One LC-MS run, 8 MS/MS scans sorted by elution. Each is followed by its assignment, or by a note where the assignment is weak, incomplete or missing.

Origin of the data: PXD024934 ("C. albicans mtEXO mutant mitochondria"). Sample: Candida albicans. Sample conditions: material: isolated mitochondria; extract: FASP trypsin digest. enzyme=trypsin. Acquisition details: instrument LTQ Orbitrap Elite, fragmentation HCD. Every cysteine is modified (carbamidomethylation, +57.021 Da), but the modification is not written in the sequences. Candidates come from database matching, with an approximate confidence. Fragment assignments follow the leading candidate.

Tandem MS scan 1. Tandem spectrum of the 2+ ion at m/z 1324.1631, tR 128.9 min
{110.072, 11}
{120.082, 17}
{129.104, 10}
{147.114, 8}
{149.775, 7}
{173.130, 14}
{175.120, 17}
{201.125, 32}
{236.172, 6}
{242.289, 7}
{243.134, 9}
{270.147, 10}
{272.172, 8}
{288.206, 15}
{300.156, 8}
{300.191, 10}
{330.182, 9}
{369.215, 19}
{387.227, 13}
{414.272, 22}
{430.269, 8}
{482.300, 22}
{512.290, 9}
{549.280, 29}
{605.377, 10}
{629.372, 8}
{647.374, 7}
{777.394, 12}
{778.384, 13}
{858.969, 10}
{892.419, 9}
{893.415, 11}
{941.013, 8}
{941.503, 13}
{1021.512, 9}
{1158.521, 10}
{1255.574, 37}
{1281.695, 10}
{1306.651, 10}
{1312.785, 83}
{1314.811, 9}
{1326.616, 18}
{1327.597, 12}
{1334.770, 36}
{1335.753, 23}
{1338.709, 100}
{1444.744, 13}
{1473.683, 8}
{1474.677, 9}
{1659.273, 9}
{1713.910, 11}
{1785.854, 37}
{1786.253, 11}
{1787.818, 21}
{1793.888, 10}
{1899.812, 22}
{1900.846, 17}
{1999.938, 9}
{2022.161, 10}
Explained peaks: 175.12 y1 +R | 272.17 y2 +P | 549.28 y4 +NY | 777.39 y6 +LD | 892.42 y7 +D | 1158.52 y9 +HE | 1255.57 y10 +P | 1326.62 y11 +A | 1473.68 y12 +F | 893.42 y15++ +PSQ | 201.13 b2 +TV | 300.19 b3 +V | 387.23 b4 +S | 647.37 b6 +IF | 369.22 b4-H2O | 482.30 b5-H2O | 629.37 b6-H2O | 173.13 a2 | 110.07 immonium H | 120.08 immonium F | 1474.68 y12 isotope
Potential peptides:
- TVVSIFVNPSQFAPHEDLDNYPR as its M+2 isotope: 50%
- TVVSIFVN(deam)PSQFAPHEDLDNYPR as its M+1 isotope: 45%
The extra dalton could be deamidation or an isotope peak.

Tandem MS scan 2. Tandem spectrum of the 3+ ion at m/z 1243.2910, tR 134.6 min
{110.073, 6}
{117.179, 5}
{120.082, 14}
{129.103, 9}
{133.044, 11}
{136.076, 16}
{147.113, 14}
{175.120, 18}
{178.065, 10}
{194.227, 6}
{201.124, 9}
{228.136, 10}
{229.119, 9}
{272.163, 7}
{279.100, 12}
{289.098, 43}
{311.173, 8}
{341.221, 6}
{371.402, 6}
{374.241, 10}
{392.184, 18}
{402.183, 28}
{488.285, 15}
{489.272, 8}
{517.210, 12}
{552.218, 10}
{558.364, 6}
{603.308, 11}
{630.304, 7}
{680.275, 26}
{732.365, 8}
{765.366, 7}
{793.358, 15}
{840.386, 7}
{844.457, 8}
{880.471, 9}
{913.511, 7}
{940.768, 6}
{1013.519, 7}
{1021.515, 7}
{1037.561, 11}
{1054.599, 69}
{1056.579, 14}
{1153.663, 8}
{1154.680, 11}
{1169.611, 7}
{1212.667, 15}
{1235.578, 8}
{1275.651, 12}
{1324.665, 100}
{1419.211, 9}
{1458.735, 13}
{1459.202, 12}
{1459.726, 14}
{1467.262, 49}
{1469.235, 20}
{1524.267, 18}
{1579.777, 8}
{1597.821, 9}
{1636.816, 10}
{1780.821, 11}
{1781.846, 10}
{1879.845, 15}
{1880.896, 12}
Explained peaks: 147.11 y1 +K | 374.24 y3 +NI | 488.29 y4 +N | 603.31 y5 +D | 844.46 y7 +LQ | 1054.60 y9 +PI | 1153.66 y10 +V | 1169.61 y20++ | 1467.26 y26++ | 279.10 b2 +YD | 392.18 b3 +I | 552.22 b4 +C | 680.28 b5 +Q | 793.36 b6 +L | 129.10 y1-H2O | 1037.56 y9-NH3 | 1458.74 y26-NH3++ | 1781.85 b31-NH3++ | 765.37 a6 | 341.22 int(IVQ) | 402.18 int(ICQ) | 517.21 int(DICQ) | 133.04 immonium C(cam) | 136.08 immonium Y
Potential peptides:
- YDICQLPSNSPIEDDRAEEIVQVPILQDNNIK as its M+2 isotope: 90%

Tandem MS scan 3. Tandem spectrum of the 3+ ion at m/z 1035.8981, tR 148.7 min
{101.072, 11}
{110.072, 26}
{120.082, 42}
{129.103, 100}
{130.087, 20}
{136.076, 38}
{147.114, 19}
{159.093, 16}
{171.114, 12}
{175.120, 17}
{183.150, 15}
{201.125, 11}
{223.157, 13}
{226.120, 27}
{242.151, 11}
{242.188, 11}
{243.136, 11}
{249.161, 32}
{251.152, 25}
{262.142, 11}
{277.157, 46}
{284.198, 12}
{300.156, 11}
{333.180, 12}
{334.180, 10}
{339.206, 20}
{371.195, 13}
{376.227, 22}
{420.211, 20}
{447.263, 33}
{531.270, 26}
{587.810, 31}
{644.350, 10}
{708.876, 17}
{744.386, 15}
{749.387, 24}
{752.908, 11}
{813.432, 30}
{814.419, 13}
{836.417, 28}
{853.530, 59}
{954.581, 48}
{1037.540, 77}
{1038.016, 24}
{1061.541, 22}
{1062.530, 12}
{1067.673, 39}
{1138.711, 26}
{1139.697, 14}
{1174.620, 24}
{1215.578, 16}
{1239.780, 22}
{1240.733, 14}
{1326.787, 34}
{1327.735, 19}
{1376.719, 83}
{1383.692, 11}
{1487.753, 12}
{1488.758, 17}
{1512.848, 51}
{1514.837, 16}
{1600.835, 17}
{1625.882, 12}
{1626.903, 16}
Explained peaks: 147.11 y1 +K | 262.14 y2 +D | 333.18 y3 +A | 420.21 y4 +S | 1376.72 y12 | 752.91 y13++ +K | 749.39 b7 | 836.42 b8 +S | 1061.54 b10 +PQ | 531.27 b10++ | 1174.62 b11 +L | 587.81 b11++ | 644.35 b12++ +L | 708.88 b13++ +E | 1487.75 b14 +A | 744.39 b14++ | 1600.84 b15 +L | 129.10 y1-H2O | 130.09 y1-NH3 | 339.21 int(PQL) | 371.20 int(IQE) | 101.07 immonium Q | 120.08 immonium F | 1488.76 b14 isotope
Potential peptides:
- KGTFTDVSPQLLEALKPIQEQFTISADK as its M+1 isotope: 98%

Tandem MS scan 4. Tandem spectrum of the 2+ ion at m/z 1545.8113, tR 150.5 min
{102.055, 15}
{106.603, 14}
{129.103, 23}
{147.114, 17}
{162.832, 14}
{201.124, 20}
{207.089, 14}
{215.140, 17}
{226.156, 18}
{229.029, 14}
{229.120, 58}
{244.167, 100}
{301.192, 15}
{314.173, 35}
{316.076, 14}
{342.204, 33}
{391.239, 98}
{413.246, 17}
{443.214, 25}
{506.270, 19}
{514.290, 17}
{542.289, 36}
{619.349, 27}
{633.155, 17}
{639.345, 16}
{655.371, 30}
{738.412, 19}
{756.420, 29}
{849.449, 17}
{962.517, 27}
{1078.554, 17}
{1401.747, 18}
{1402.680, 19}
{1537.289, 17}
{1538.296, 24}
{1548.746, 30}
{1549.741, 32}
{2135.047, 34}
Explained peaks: 147.11 y1 +K | 244.17 y2 +P | 391.24 y3 +F | 506.27 y4 +D | 619.35 y5 +L | 849.45 y7 +TE | 962.52 y8 +L | 1548.75 y13 | 229.12 b2 +VE | 342.20 b3 +L | 413.25 b4 +A | 542.29 b5 +E | 655.37 b6 +L | 756.42 b7 +T | 129.10 y1-H2O | 226.16 y2-H2O | 738.41 b7-H2O | 201.12 a2 | 514.29 a5 | 215.14 int(LT) | 314.17 int(ELA) | 443.21 int(ELAE) | 102.06 immonium E | 1549.74 y13 isotope
Potential peptides:
- VELAELTSIGNSLTINKNDDLTELDFPK as its M+1 isotope: 85%
- VELAELTSIGNSLTINKN(deam)DDLTELDFPK: 5%
The extra dalton could be deamidation or an isotope peak.

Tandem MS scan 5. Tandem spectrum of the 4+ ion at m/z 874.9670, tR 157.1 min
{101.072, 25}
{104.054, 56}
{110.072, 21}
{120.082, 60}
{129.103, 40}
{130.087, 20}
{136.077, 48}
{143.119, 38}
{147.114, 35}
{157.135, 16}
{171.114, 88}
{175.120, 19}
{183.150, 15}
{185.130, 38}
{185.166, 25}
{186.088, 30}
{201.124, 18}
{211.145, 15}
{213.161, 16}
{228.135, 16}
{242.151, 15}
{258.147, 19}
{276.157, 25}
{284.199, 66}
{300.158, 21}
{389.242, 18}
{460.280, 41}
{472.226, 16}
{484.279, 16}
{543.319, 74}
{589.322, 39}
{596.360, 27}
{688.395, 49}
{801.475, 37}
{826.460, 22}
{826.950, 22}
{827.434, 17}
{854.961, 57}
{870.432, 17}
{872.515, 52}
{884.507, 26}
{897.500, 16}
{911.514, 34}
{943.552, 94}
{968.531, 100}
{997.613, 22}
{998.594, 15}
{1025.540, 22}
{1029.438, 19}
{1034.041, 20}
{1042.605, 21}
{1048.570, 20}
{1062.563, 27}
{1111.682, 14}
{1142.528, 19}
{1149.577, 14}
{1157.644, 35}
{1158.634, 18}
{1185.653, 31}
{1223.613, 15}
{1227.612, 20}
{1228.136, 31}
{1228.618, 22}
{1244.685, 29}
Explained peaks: 147.11 y1 +K | 276.16 y2 +E | 389.24 y3 +L | 460.28 y4 +A | 589.32 y5 +E | 688.40 y6 +V | 801.48 y7 +L | 872.52 y8 +A | 943.55 y9 +A | 1042.61 y10 +V | 1157.64 y11 +D | 1244.69 y12 +S | 171.11 b2 +VA | 284.20 b3 +L | 1048.57 b11 | 1185.65 b12 +H | 826.46 b17++ | 854.96 b18++ +G | 911.51 b19++ +L | 968.53 b20++ +N | 1034.04 b21++ +M | 1062.56 b22++ +G | 1227.61 b25++ +QSD | 129.10 y1-H2O | 130.09 y1-NH3 | 258.15 y2-H2O | 1025.54 b21-NH3++ | 143.12 a2 | 157.14 int(AL-CO) | 183.15 int(PL-CO) | 185.13 int(AL) | 185.17 int(LV-CO) | 186.09 int(GQ) | 211.15 int(PL) | 213.16 int(LV) | 228.14 int(LN) | 242.15 int(LAG) | 300.16 int(VEA) | 101.07 immonium Q | 104.05 immonium M | 110.07 immonium H
Potential peptides:
- VALVGDAAHTIHPLAGQGLNMGQSDVAALVEALEK as its M+1 isotope: 98%

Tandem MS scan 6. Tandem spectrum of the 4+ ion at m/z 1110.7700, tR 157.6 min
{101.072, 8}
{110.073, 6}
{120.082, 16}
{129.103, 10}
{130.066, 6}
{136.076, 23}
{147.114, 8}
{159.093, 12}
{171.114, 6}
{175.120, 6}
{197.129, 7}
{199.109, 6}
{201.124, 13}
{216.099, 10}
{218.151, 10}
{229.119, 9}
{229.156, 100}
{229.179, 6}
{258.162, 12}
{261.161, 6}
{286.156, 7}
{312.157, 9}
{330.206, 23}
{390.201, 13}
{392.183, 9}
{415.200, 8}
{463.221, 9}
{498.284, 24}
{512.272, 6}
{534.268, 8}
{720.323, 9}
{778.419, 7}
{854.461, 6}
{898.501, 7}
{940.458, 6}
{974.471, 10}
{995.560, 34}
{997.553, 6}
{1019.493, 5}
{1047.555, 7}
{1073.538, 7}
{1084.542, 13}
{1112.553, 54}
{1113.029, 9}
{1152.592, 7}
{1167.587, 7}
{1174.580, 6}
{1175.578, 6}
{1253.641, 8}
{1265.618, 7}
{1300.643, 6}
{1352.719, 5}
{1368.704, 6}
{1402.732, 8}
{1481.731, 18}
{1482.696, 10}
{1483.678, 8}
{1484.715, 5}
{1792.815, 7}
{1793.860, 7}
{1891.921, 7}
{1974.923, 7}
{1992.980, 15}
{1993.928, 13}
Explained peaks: 147.11 y1 +K | 218.15 y2 +A | 390.20 y4 +GD | 898.50 y9 | 995.56 y10 +P | 498.28 y10++ | 286.16 b2 +WV | 415.20 b3 +E | 129.10 y1-H2O | 201.12 y2-NH3 | 258.16 a2 | 392.18 int(VEY) | 101.07 immonium Q | 110.07 immonium H | 136.08 immonium Y | 159.09 immonium W
Potential peptides:
- WVEYSQWNQDMSQVEPGWHYWLGYGTNTPPNALIGDAK as its M+2 isotope: 50%

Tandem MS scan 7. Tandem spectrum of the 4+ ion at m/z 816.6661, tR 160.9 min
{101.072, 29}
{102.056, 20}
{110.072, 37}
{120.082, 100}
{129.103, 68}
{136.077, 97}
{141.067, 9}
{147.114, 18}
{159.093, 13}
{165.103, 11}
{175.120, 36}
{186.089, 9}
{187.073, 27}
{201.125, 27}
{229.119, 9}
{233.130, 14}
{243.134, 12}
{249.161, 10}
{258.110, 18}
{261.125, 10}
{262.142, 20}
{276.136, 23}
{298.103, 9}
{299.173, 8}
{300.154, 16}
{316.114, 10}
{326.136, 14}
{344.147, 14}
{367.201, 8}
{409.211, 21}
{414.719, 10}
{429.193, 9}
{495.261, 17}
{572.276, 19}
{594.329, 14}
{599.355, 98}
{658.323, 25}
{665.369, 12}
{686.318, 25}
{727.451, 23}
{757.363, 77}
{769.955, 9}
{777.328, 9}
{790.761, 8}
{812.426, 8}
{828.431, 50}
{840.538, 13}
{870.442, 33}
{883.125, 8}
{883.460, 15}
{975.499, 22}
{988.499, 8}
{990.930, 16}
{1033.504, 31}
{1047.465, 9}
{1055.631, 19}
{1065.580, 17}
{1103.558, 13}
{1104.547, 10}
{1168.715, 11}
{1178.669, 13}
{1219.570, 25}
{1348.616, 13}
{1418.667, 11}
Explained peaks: 175.12 y1 +R | 599.36 y5 | 727.45 y6 +K | 840.54 y7 +L | 1055.63 y9 +SQ | 1168.72 y10 +L | 769.96 y13++ +EQI | 883.13 y22+++ | 187.07 b2 +AD | 300.15 b3 +I | 990.93 b16++ | 1047.47 b17++ +I | 101.07 immonium Q | 102.06 immonium E | 110.07 immonium H | 136.08 immonium Y | 159.09 immonium W | 883.46 y22+++ isotope
Potential peptides:
- ADIEWYDHNDVDHLEQILSQLKPVLDR as its M+2 isotope: 90%

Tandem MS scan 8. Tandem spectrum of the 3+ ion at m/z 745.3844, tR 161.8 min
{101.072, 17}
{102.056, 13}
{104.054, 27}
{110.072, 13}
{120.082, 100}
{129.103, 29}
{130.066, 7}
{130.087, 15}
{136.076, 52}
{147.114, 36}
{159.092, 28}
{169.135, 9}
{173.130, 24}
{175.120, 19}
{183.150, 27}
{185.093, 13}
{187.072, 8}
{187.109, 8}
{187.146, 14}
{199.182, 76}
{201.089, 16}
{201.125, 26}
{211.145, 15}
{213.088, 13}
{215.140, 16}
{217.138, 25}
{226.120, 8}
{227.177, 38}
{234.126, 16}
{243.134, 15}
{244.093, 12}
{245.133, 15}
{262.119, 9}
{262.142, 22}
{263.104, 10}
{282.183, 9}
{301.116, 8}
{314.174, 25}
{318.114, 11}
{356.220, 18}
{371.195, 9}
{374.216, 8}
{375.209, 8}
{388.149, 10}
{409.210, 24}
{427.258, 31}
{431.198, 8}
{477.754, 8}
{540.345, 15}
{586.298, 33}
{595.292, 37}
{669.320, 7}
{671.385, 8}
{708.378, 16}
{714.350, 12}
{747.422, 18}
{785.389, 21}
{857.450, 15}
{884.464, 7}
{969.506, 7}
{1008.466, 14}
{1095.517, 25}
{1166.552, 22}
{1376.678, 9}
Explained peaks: 147.11 y1 +K | 262.14 y2 +D | 409.21 y3 +F | 595.29 y4 +W | 708.38 y5 +I | 1095.52 y9 | 1166.55 y10 +A | 227.18 b2 +LI | 356.22 b3 +E | 427.26 b4 +A | 540.35 b5 +L | 671.39 b6 +M | 857.45 b8 +AD | 129.10 y1-H2O | 130.09 y1-NH3 | 199.18 a2 | 183.15 int(PL-CO) | 185.09 int(DP-CO) | 187.07 int(AD) | 201.09 int(EA) | 211.15 int(PL) | 213.09 int(DP) | 215.14 int(IE-CO) | 217.14 int(LM-CO) | 243.13 int(IE) | 244.09 int(NE) | 245.13 int(LM) | 263.10 int(FD) | 282.18 int(PLA) | 301.12 int(GNE) | 314.17 int(IEA) | 318.11 int(MAD) | 388.15 int(SGNE) | 431.20 int(LMAD) | 102.06 immonium E | 104.05 immonium M | 120.08 immonium F | 159.09 immonium W
Potential peptides:
- LIEALMADPLASGNEIWFDK as its M+1 isotope: 99%